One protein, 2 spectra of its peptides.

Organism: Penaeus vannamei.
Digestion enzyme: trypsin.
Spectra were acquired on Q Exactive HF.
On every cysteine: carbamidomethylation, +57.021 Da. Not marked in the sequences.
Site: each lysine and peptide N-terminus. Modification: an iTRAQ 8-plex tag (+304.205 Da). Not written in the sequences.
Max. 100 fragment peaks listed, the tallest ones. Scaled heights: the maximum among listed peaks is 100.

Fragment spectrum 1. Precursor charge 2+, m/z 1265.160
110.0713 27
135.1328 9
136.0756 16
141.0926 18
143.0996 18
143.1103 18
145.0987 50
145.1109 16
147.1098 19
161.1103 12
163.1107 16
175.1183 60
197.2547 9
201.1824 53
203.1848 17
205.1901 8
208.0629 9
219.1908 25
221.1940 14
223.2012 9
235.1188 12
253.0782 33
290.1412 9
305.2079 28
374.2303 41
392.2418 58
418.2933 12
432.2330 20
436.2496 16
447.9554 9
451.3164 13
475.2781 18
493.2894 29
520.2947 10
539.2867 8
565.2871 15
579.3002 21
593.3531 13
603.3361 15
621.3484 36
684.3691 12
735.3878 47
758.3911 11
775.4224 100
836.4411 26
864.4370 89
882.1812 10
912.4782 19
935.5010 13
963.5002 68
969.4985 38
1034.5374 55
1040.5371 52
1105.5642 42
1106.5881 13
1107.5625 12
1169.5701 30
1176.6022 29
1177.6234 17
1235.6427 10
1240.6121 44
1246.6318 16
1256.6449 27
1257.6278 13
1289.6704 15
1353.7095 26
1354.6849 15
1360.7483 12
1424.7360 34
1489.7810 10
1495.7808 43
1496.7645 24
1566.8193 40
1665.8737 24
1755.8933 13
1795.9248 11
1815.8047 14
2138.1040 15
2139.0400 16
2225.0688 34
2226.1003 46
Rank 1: STQNEVAAALAEAGHPVFAWR (prob. 99%)
Fragment assignments: 110.0713: Imm-H, 175.1183: y1, 235.1188: HP internal, 392.2418: b1, 432.2330: y3, 475.2781: b2-18, 493.2894: b2, 579.3002: y4, 593.3531: a3, 603.3361: b3-18, 621.3484: b3, 735.3878: b4, 758.3911: y6-17, 775.4224: y6, 836.4411: a5, 864.4370: b5, 912.4782: y7, 935.5010: a6, 963.5002: b6, 969.4985: y8, 1034.5374: b7, 1040.5371: y9, 1105.5642: b8, 1169.5701: y10, 1176.6022: b9, 1240.6121: y11, 1256.6449: p-17^2+, 1353.7095: y12, 1360.7483: b11, 1424.7360: y13, 1489.7810: b12, 1495.7808: y14, 1566.8193: y15, 1665.8737: y16

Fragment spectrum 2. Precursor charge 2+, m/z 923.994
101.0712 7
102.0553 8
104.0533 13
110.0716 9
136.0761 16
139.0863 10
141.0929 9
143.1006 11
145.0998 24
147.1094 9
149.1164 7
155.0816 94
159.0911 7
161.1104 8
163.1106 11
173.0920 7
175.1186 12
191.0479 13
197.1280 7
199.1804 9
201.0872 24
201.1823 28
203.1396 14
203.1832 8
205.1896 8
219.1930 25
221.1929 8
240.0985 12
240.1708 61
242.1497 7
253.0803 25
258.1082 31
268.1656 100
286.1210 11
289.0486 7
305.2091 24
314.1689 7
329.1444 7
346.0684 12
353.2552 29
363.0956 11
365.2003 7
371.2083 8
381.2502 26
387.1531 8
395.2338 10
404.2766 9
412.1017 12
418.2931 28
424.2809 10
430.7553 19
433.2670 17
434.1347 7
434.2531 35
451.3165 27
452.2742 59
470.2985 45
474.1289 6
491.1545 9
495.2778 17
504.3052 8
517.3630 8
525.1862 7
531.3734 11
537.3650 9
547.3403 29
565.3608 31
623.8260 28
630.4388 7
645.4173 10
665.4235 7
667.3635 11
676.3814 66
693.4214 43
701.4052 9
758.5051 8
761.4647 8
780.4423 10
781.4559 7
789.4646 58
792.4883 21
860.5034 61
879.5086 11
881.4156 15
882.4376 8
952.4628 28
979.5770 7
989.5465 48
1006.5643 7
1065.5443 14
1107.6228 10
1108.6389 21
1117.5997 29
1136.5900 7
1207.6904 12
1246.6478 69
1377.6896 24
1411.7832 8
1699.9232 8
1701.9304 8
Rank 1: EIEIAEQEMPGIIA (prob. 99%)
Fragment assignments: 101.0712: Imm-Q, 102.0553: Imm-E, 104.0533: Imm-M, 203.1396: y2, 268.1656: PGI internal, 286.1210: MPG internal, 314.1689: EIA internal, 329.1444: AEQ internal, 381.2502: PGII internal, 387.1531: EQE internal, 434.2531: b1, 470.2985: y5, 547.3403: b2, 676.3814: b3, 789.4646: b4, 860.5034: b5, 989.5465: b6, 1117.5997: b7, 1246.6478: b8, 1377.6896: b9

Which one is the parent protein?
Adenosylhomocysteinase (C7M84_010894, A0A423T3K1).

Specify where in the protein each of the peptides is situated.
EIEIAEQEMPGIIA (61-74), STQNEVAAALAEAGHPVFAWR (123-143).

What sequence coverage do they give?
Covered residues: 35/472 (7%).